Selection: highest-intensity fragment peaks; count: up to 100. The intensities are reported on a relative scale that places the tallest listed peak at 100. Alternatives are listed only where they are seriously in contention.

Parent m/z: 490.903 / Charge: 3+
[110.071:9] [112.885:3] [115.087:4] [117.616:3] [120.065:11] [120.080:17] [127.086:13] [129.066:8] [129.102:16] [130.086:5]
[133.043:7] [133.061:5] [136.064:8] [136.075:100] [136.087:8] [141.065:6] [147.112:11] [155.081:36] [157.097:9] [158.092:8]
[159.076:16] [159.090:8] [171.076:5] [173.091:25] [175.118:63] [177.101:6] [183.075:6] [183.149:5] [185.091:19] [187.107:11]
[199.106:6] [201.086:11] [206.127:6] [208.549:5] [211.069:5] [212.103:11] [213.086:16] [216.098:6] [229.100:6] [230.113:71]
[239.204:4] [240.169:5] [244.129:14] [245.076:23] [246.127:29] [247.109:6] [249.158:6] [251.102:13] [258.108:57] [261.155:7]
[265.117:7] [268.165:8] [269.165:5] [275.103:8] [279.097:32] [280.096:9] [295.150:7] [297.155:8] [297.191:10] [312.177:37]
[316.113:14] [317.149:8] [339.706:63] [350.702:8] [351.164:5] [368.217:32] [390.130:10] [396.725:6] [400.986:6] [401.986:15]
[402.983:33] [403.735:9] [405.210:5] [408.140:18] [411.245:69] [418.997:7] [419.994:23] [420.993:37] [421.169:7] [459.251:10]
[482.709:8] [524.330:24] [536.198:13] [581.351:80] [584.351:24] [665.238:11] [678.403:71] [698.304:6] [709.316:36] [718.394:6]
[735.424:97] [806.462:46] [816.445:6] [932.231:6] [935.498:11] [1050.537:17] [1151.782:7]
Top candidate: (cam)-AEYDEAGPGIVHR - 85%
Mods: carbamidomethylation on the N-terminus; Monoisotopic mass: 1469.6899 Da; Intensity explained: 66%; Cleavages seen: 12 of 12; Measured neutral mass: 1469.687 Da
Peak labels: 110.071 is H immonium, 127.086 is internal-GP-CO, 129.066 is b1, 136.075 is Y immonium, 155.081 is internal-GP, 158.092 is y1-NH3, 173.091 is internal-EA-CO, 175.118 is y1, 183.075 is internal-EA-H2O, 201.086 is internal-EA, 206.127 is y3++, 212.103 is internal-GPG, 230.113 is a2, 245.076 is internal-DE, 251.102 is internal-YD-CO, 258.108 is b2, 268.165 is internal-PGI, 279.097 is internal-YD, 295.150 is y2-NH3, 312.177 is y2, 316.113 is internal-DEA, 339.706 is y6++, 368.217 is y7++, 390.130 is internal-EYD-H2O, 403.735 is y8++, 408.140 is internal-EYD, 411.245 is y3, 421.169 is b3, 459.251 is y9-H2O++, 524.330 is y4, 536.198 is b4, 581.351 is y5, 665.238 is b5, 678.403 is y6, 718.394 is y7-NH3, 735.424 is y7, 806.462 is y8, 935.498 is y9, 1050.537 is y10

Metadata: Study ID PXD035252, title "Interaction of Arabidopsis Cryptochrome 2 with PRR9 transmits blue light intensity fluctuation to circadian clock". Species of origin: Arabidopsis thaliana. Conditions of this sample: genotype: PRR9:PRR9-GFP transgenic; material: seedlings; treatment: blue light 40 µmol m-2 s-1; time: 5 h blue light from ZT0 (ZT5); medium: MS medium with 3% sucrose; extract: GFP-Trap immunoprecipitation of PRR9-GFP, on-bead trypsin digest. The protease used was trypsin. These are HCD spectra acquired on Orbitrap Fusion Lumos.